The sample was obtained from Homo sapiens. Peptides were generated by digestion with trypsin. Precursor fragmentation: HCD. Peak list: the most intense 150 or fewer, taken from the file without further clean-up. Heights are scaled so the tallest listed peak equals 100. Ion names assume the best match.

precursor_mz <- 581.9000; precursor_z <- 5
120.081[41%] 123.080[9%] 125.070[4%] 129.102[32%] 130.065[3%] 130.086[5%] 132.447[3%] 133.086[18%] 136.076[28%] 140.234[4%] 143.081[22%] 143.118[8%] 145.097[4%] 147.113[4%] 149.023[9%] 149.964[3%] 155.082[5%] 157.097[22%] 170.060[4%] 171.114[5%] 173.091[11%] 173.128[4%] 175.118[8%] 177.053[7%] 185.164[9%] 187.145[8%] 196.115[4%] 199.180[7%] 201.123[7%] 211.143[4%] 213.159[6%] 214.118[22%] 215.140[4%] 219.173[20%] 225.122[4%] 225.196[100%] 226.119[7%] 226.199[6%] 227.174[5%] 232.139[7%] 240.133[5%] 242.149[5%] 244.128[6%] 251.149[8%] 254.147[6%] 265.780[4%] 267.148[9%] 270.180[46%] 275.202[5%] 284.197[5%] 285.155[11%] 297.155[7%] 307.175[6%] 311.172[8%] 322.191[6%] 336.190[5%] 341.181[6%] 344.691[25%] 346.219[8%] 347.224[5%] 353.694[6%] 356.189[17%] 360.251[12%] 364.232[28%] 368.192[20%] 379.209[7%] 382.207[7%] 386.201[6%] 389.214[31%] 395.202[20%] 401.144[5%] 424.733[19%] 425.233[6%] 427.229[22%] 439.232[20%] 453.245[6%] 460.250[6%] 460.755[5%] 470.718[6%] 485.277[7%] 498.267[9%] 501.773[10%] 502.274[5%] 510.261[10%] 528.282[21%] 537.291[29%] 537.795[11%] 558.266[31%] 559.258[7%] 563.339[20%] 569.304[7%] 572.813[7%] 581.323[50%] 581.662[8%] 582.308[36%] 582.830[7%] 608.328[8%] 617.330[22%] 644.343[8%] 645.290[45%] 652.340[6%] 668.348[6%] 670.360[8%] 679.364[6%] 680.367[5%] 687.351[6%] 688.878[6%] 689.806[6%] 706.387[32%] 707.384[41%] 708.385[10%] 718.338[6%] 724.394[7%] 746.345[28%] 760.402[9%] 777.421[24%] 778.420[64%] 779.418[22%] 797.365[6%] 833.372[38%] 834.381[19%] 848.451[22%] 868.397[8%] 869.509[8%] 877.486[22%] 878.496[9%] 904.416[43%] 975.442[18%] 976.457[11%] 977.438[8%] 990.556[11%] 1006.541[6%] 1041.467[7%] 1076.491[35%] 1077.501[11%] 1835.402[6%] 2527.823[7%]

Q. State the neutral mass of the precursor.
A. Result 2904.464 Da; calc: (m/z − 1.00728) × 5.

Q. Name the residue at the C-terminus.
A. Arginine, R.

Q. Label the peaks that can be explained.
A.
y5	645.290
y8	904.416
y7	833.372
y10	1076.491
b7	706.387
y4	558.266
b8^2	389.214
b12-H2O^2	537.291
imm Y	136.076
b3	364.232
y6	746.345
b7-H2O^2	344.691
b8	777.421
b14^2	617.330
b9	848.451
internal AAA	214.118
y3	395.202
y7 iso1	834.381
b9^2	424.733
y9	975.442
internal AAAA	285.155
y10 iso1	1077.501
b12-H2O^2 iso1	537.795
b11-H2O^2	501.773
b14-H2O^2	608.328
b3-H2O	346.219
y1	175.118
b2	251.149
internal AAT-H2O	226.119
y2	232.139
b13-H2O^2	572.813
b10^2	460.250
b9^2 iso1	425.233
b16-H2O^2	679.364
internal AAT	244.128
b7^2	353.694
b11-H2O^2 iso1	502.274
b10^2 iso1	460.755
internal AAV	242.149

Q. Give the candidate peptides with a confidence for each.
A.
#1 HLLPTSGAAATAAAAAAAAAAVTAASTSYYGR, confident

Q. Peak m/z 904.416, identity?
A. The signal at m/z 904.416 is annotated y8: the last 8 residues (ASTSYYGR), charge 1+.

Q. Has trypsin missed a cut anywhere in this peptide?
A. There are none.

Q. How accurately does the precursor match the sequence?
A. Compared with the calculated m/z (581.9019), the error amounts to -3.2 ppm.

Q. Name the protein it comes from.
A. RNA-binding protein 4 (RBM4, Q9BWF3), residues 275 to 306.